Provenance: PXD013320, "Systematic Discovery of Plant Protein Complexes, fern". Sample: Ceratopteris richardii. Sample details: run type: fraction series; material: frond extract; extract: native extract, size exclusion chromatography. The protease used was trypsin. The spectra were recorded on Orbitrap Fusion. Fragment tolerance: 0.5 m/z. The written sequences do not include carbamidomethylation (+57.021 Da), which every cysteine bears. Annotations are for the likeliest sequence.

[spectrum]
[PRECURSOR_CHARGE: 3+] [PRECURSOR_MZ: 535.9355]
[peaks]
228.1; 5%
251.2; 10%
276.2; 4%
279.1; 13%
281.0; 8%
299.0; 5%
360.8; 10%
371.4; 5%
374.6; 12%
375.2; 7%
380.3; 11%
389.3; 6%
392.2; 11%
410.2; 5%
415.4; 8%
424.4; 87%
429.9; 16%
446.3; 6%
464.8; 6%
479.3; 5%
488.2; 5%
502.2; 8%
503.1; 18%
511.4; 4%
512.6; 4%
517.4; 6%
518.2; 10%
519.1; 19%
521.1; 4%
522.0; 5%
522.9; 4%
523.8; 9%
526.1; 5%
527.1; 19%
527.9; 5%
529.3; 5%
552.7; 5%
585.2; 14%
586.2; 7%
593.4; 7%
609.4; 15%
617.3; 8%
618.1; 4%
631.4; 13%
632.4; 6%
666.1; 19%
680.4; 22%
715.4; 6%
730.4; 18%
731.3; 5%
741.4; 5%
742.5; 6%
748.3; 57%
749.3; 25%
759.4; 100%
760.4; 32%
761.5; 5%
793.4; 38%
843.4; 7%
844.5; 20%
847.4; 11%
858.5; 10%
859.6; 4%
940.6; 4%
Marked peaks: [(276.2, "y2"), (389.3, "y3"), (631.4, "y5"), (759.4, "y6"), (380.3, "y6(2+)"), (858.5, "y7"), (429.9, "y7(2+)"), (511.4, "y8(2+)"), (585.2, "b5"), (748.3, "b6"), (374.6, "b6(2+)"), (847.4, "b7"), (424.4, "b7(2+)"), (488.2, "b8(2+)"), (552.7, "b9(2+)"), (609.4, "b10(2+)"), (666.1, "b11(2+)"), (730.4, "b12(2+)"), (741.4, "y6-H2O"), (586.2, "b5+i"), (632.4, "y5+i"), (749.3, "b6+i"), (760.4, "y6+i"), (859.6, "y7+i")]
Suggested sequence: HFGENYVQEILEK
Confidence: 99%
Formula: C73H108N18O23
Monoisotopic mass: 1604.7835 Da
Bond coverage: 8 of 12
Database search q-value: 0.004
Source protein: Pyridoxal phosphate homeostasis protein (KP509_28G039400, A0A8T2RCM5)
Residues: 81-93
Species: Ceratopteris richardii
Neutral mass: 1604.785 Da